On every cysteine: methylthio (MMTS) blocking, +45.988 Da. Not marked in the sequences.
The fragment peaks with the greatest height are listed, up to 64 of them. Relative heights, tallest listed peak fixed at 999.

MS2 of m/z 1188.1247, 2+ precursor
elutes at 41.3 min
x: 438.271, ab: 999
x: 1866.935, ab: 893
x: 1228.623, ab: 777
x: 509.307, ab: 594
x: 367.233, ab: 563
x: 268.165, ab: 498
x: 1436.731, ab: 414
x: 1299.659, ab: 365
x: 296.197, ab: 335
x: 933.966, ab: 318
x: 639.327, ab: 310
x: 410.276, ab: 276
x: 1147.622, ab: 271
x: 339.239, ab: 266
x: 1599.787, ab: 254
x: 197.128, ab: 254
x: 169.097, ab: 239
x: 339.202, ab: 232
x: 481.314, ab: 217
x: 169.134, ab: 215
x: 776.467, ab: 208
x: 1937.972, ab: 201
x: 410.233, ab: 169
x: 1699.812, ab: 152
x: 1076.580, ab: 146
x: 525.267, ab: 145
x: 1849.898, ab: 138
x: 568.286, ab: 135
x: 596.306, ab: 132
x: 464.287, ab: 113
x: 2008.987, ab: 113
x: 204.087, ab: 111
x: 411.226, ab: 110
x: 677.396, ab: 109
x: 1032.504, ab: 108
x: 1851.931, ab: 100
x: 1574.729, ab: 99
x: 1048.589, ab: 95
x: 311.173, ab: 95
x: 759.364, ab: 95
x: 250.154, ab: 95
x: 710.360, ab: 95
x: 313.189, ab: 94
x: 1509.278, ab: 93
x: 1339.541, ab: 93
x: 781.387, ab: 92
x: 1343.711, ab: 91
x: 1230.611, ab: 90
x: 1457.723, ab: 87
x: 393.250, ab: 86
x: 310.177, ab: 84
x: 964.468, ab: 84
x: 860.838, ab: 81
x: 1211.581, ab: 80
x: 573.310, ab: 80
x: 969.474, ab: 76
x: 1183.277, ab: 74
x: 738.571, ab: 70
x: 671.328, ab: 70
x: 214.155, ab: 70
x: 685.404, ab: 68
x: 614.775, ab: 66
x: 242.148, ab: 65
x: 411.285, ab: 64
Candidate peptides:
* APVVAAPAVYHAPVATTYANTYK (99%)
Modifications: none; Formula: C111H167N27O31; Calculated monoisotopic mass: 2374.2321 Da; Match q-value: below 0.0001; From protein: Cuticle protein 12.5-like (LOC103511709, A0A1S3D5E8); Protein positions: 74-96; Taxon: Diaphorina citri; Observed mass: 2374.235 Da
Ions assigned: b2 (169.097) | int PV-CO (169.134) | int PV (197.128) | int VAA (242.148) | b3-H2O (250.154) | b3 (268.165) | int PVV (296.197) | y2 (310.177) | int AAPA (311.173) | int VAAP (339.202) | a4 (339.239) | b4 (367.233) | a5 (410.276) | y3 (411.226) | b5 (438.271) | a6 (481.314) | b6 (509.307) | y4 (525.267) | int PAVYH (568.286) | y5 (596.306) | int PAVYHA (639.327) | b8 (677.396) | y13-NH3++ (710.360) | y6 (759.364) | b9 (776.467) | y17++ (933.966) | y18++ (969.474) | y9 (1032.504) | a11 (1048.589) | b11 (1076.580) | b12 (1147.622) | y11-NH3 (1211.581) | y11 (1228.623) | y12 (1299.659) | y13 (1436.731) | y14 (1599.787) | y17-NH3 (1849.898) | y17 (1866.935) | y18 (1937.972) | y19 (2008.987)

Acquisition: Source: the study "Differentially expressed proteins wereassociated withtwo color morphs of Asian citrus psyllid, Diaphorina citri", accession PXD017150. The sample under study is from Diaphorina citri. Peptides were produced with trypsin as the protease. Measured on Q Exactive.